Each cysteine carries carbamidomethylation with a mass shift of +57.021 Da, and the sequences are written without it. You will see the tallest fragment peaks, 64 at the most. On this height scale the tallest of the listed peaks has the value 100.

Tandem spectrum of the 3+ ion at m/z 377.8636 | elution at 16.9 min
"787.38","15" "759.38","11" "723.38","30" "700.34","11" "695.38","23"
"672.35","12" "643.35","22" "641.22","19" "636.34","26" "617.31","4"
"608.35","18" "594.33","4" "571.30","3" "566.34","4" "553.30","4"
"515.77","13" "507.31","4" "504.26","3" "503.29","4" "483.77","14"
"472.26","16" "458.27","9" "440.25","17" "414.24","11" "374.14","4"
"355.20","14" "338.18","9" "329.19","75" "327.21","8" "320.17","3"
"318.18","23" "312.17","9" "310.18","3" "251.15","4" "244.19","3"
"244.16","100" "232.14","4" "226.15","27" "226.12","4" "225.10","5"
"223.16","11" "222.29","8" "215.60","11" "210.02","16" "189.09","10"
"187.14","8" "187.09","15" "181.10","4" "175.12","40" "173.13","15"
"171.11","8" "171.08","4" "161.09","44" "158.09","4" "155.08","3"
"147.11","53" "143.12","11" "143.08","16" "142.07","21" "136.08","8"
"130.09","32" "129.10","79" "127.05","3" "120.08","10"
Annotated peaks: 147.11 y1; 244.16 y2; 472.26 y8++; 515.77 y9++; 189.09 b2; 759.38 b7; 129.10 y1-H2O; 130.09 y1-NH3; 226.15 y2-H2O; 355.20 y3-H2O; 553.30 y5-CH4SO; 440.25 y8-CH4SO++; 483.77 y9-CH4SO++; 171.08 b2-H2O; 594.33 b6-H2O; 695.38 b7-CH4SO; 161.09 a2; 327.21 int. GLR; 374.14 int. PM[+15.9949]E; 414.24 int. SGLR
Best match: TSGLRPM[+15.9949]EPK
Probability: 0.99
Modified residues: oxidation on M7; Formula: C47H82N14O16S; Calculated monoisotopic mass: 1130.5754 Da; Error: -5.7 ppm; Matched intensity: 47%; Bonds covered: 5 of 9; Protein's organism: Mus musculus

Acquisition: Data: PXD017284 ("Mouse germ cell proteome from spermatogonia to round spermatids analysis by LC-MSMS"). The sample analysed here came from Mus musculus. Experimental condition: material: male germ cells; fraction: fraction 3. Peptides were produced with trypsin as the protease. Peptides were fragmented with HCD and the spectra were recorded on Q Exactive HF.